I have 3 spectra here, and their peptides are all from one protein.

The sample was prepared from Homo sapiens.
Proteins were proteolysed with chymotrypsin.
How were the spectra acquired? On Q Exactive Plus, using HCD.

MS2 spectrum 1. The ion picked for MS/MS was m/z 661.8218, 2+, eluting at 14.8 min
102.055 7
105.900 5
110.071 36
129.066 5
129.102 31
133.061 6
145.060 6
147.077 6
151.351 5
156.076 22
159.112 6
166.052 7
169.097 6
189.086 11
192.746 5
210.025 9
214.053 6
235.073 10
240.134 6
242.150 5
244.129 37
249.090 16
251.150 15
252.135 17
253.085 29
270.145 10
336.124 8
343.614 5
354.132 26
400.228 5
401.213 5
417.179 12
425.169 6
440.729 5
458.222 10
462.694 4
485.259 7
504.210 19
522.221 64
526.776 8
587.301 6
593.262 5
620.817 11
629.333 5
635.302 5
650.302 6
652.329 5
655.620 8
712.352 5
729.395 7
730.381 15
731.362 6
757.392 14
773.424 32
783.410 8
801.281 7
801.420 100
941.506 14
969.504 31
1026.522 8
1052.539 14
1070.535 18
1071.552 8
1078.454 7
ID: SVGRQTTAPATM(ox)S
ID confidence: very strong
Peak assignments:
b8	801.420
y5	522.221
b3	244.129
a8	773.424
b10	969.504
y2	253.085
y3	354.132
y5-H2O	504.210
TAP-H2O internal	252.135
TM(ox) internal	249.090
b7	730.381
b11-H2O	1052.539
PATM(ox) internal	417.179
y2-CH4SO	189.086
y5-CH4SO	458.222
y2-H2O	235.073
TAP internal	270.145
y3-H2O	336.124
b8-H2O	783.410
b11-H2O^2	526.776
b10^2	485.259
b2-H2O	169.097
y4	425.169
a2	159.112
APA internal	240.134
b4	400.228
b6	629.333
y6	593.262
b9-H2O^2	440.729
b8^2	401.213

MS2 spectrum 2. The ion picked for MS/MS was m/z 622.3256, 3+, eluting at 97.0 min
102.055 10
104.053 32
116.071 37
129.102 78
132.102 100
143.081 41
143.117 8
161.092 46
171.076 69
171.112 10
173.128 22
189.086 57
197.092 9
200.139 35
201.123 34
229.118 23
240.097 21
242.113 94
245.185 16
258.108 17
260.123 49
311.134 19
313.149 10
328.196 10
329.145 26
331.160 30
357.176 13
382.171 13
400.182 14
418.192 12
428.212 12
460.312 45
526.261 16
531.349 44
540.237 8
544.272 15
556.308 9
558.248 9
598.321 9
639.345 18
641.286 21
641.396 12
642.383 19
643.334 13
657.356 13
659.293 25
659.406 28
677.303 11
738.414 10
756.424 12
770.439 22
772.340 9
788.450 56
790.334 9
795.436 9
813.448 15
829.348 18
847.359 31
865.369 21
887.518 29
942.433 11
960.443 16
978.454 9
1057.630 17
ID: STAASGTTMGLVEQAKSLL
ID confidence: very strong
Peak assignments:
y1	132.102
b3-H2O	242.113
b2-H2O	171.076
b2	189.086
y7	788.450
b3	260.123
a2	161.092
y4	460.312
y5	531.349
AA internal	143.081
AK internal	200.139
SL internal	201.123
imm(M)	104.053
b10-H2O	847.359
b4	331.160
y8	887.518
y6	659.406
EQA internal	329.145
b8-H2O	659.293
VE internal	229.118
y7-H2O	770.439
SL-CO internal	173.128
EQ-H2O internal	240.097
b10	865.369
EQA-H2O internal	311.134
y6-NH3	642.383
y10	1057.630
EQ internal	258.108
b11-H2O	960.443
y2	245.185
b5-H2O	400.182
VEQ internal	357.176
b5	418.192
VEQA internal	428.212
y6-H2O	641.396
b8	677.303
QAK internal	328.196
imm(E)	102.055
GL internal	171.112
b4-H2O	313.149
b7-H2O	558.248
b11	978.454
b9-H2O	790.334
GL-CO internal	143.117

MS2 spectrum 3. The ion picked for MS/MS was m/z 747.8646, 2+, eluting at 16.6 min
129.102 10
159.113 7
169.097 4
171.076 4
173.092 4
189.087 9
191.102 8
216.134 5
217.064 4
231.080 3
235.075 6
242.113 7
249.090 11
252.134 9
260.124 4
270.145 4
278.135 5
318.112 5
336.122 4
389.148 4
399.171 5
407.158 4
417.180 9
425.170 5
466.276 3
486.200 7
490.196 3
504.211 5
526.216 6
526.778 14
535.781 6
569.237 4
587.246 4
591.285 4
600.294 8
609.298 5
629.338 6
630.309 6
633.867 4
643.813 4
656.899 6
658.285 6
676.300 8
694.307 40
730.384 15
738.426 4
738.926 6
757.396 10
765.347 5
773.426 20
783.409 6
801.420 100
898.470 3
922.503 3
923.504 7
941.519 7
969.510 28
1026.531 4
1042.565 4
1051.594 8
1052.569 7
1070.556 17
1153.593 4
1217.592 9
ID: SVGRQTTAPATM(ox)STA
ID confidence: very strong
Peak assignments:
b8	801.420
y7	694.307
b10	969.510
a8	773.426
b11	1070.556
b7	730.384
b11-H2O^2	526.778
TM(ox) internal	249.090
PATM(ox) internal	417.180
ST internal	189.087
b12	1217.592
TAP-H2O internal	252.134
y2	191.102
y7-H2O	676.300
b12-H2O^2	600.294
a10	941.519
a2	159.113
b6	629.338
y7-CH4SO	630.309
y5	526.216
b8-H2O	783.409
b11^2	535.781
M(ox)S internal	235.075
y8	765.347
TM(ox)S-H2O internal	318.112
PATM(ox)S internal	504.211
y4	425.170
a3	216.134
y3	278.135
b12^2	609.298
y3-H2O	260.124
TAP internal	270.145
y4-H2O	407.158
TM(ox)S internal	336.122
b13-H2O^2	643.813
b12-CH4SO	1153.593
M(ox)S-H2O internal	217.064
ST-H2O internal	171.076
a11	1042.565
b2-H2O	169.097
y2-H2O	173.092
b9	898.470
TM(ox)-H2O internal	231.080

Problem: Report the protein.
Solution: Calcium/calmodulin-dependent protein kinase type II subunit beta (CAMK2B, Q13554).

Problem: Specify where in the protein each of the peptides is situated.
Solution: SVGRQTTAPATMS (315-327), SVGRQTTAPATMSTA (315-329), STAASGTTMGLVEQAKSLL (327-345).

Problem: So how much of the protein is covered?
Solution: Coverage 5% (31/666 residues).